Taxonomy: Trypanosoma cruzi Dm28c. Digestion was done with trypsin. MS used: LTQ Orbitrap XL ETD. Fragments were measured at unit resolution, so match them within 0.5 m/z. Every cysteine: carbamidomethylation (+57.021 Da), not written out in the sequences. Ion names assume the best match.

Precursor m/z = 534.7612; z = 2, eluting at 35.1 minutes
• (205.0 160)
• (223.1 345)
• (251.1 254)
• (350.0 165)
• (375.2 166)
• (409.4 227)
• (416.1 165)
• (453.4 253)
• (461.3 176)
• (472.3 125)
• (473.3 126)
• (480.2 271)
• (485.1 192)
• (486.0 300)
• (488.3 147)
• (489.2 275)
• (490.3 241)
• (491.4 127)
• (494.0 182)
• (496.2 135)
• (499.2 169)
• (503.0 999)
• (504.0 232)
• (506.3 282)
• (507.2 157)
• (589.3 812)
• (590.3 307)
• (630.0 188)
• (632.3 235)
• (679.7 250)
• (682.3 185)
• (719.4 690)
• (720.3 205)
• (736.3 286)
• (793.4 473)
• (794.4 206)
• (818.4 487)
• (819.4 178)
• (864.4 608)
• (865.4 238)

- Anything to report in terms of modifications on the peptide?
  Yes. Reportable: oxidation on M2.

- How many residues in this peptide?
  Residues: 11.

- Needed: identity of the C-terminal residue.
  Lysine [K].

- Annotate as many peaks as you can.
  - 205.0: b2
- 461.3: y4
- 480.2: b5
- 506.3: y10++
- 589.3: y6
- 590.3: y6 13C
- 719.4: y7-NH3
- 720.3: y7-NH3 13C
- 736.3: y7
- 793.4: y8
- 794.4: y8 13C
- 864.4: y9
- 865.4: y9 13C

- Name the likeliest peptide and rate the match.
  GM[Oxidation]AGFGANLSK (99%)

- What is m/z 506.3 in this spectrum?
  Assignment for m/z 506.3: y10++, i.e. the last 10 residues (MAGFGANLSK), charge 2+.